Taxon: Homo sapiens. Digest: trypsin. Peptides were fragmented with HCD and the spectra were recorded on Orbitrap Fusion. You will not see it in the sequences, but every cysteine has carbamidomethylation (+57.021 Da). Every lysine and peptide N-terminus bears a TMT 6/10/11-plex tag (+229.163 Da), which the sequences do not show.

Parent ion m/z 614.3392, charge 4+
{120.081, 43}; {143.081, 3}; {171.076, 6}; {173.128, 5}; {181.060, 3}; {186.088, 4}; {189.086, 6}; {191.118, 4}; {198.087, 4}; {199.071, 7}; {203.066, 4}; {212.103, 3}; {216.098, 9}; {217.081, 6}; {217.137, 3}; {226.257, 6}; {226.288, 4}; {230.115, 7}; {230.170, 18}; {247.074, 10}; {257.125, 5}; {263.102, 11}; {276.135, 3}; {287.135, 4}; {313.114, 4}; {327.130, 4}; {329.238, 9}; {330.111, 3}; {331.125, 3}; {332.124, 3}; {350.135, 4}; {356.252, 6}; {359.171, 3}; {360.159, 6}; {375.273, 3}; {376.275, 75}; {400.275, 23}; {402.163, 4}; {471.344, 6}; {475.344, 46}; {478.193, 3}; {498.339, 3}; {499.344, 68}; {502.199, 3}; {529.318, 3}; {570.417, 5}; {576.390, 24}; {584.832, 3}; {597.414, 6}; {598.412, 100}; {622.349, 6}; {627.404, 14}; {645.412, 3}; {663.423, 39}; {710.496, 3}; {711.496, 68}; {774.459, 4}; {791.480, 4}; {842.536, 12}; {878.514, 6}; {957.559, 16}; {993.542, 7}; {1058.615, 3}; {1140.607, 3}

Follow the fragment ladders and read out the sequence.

Precursor m/z = 614.3392, charge = 4+, neutral mass = 2453.328 Da.

Beginning at water plus a proton (19.018), read the y ions from the C-terminus:
y1 376.275: +357.257 = K(+229.16)
y2 475.344: +99.069 = V
y3 576.390: +101.046 = T
y4 663.423: +87.033 = S
y5 791.480: +128.057 = Q
y6 878.514: +87.034 = S
y7 993.542: +115.028 = D
y8 1140.607: +147.065 = F
Going from the last y ion to the whole peptide (MH+): 1313.73 = unidentified residues

b ladder (N-terminus first), start = proton (1.007):
b1 329.238: +328.231 = V with the terminal +229.16
b2 400.275: +71.037 = A
b3 499.344: +99.069 = V
b4 598.412: +99.068 = V
b5 711.496: +113.084 = L/I
b6 842.536: +131.040 = M
b7 957.559: +115.023 = D
b8 1058.615: +101.056 = T

The complement of y 1140.607 lies 256.12 from b 1058.615: possibly Q + Q

What the steps support is VAVVLMDT[gap 256.12]FDSQSTVK; they leave the rest open. Mass does not tell L from I, so L stands for either.

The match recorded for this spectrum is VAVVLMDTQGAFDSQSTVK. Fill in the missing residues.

The gap of 256.12 is QGA, calculated 256.117.
Calculated mass 2453.324 Da; observed 2453.328 Da.

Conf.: confident, 99%
Assignments: 376.275 [y1 +K] | 475.344 [y2 +V] | 576.390 [y3 +T] | 663.423 [y4 +S] | 791.480 [y5 +Q] | 878.514 [y6 +S] | 993.542 [y7 +D] | 1140.607 [y8 +F] | 329.238 [b1 +V] | 400.275 [b2 +A] | 499.344 [b3 +V] | 598.412 [b4 +V] | 711.496 [b5 +L] | 842.536 [b6 +M] | 957.559 [b7 +D] | 1058.615 [b8 +T] | 645.412 [y4-H2O] | 774.459 [y5-NH3] | 471.344 [a3] | 570.417 [a4] | 171.076 [int(ST-H2O)] | 186.088 [int(QG)] | 189.086 [int(ST)] | 198.087 [int(SQ-H2O)] | 199.071 [int(DT-H2O)] | 203.066 [int(DS)] | 212.103 [int(TQ-H2O)] | 216.098 [int(SQ)] | 217.081 [int(DT)] | 230.115 [int(TQ)] | 247.074 [int(MD)] | 257.125 [int(QGA)] | 263.102 [int(FD)] | 276.135 [int(GAF)] | 287.135 [int(TQG)] | 313.114 [int(DSQ-H2O)] | 331.125 [int(DSQ)] | 332.124 [int(FDS-H2O)] | 350.135 [int(FDS)] | 360.159 [int(LMD)] | 402.163 [int(DTQG)] | 478.193 [int(FDSQ)] | 120.081 [imm(F)] | 230.170 [intact tag]